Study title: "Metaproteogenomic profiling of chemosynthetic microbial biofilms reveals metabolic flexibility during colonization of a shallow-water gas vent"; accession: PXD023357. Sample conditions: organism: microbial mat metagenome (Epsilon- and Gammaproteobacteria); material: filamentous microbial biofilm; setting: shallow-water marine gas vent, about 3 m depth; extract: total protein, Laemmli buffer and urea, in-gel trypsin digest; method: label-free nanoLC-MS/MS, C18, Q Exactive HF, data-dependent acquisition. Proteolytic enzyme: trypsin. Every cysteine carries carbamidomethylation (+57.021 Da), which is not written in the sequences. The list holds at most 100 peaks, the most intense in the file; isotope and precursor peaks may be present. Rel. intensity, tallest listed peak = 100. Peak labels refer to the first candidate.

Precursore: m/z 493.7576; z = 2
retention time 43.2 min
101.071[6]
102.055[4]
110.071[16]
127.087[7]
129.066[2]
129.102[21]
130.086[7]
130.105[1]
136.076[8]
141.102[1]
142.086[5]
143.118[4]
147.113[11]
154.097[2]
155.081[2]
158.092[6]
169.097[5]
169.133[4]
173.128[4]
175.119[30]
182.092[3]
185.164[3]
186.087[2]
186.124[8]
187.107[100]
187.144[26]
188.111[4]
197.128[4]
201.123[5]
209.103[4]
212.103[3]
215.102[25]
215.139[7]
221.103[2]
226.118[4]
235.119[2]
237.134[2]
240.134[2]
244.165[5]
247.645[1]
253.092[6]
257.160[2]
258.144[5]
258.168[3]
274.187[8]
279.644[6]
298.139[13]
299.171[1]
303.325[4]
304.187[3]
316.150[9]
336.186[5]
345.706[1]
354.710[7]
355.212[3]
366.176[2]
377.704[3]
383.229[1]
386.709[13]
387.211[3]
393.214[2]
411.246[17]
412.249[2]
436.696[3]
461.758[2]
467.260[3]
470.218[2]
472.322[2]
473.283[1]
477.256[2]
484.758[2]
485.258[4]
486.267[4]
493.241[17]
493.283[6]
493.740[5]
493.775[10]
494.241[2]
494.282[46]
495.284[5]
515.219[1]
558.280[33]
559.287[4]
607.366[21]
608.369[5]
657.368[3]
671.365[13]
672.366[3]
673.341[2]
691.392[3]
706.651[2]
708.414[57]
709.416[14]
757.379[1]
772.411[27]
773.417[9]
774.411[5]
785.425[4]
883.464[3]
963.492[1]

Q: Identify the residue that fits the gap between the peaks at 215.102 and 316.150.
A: The observed gap, 101.048, agrees with the residue mass of threonine (T), 101.048.

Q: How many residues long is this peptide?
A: It has 8 residues.

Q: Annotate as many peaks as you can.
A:
- 110.071: imm. H
- 158.092: y1-NH3
- 173.128: internal VT-CO
- 175.119: y1
- 187.107: a2
- 187.144: internal TI-CO
- 188.111: a2+i
- 197.128: internal TI-H2O
- 201.123: internal VT
- 215.102: b2
- 215.139: internal TI
- 237.134: internal HV
- 247.645: y4-CH4SO(2+)
- 257.160: y2-NH3
- 274.187: y2
- 279.644: y4(2+)
- 298.139: b3-H2O
- 304.187: y5-CH4SO(2+)
- 316.150: b3
- 336.186: y5(2+)
- 354.710: y6-CH4SO(2+)
- 355.212: y6-CH4SO(2+)+i
- 377.704: y6-H2O(2+)
- 386.709: y6(2+)
- 387.211: y6(2+)+i
- 411.246: y3
- 412.249: y3+i
- 461.758: precursor-CH4SO(2+)
- 494.282: y4-CH4SO
- 495.284: y4-CH4SO+i
- 558.280: y4
- 559.287: y4+i
- 607.366: y5-CH4SO
- 608.369: y5-CH4SO+i
- 671.365: y5
- 672.366: y5+i
- 708.414: y6-CH4SO
- 709.416: y6-CH4SO+i
- 772.411: y6
- 773.417: y6+i

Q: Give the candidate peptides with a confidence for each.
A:
* DVTIM(+15.99)HVR | 0.99

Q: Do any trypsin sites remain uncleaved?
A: None present.

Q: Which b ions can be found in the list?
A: b2 and b3.

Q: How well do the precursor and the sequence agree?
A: The theoretical m/z is 493.7580, which gives an error of -0.9 ppm.

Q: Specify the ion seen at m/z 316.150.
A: mz=316.150; ion=b3; description=the first 3 residues (DVT), charge 1+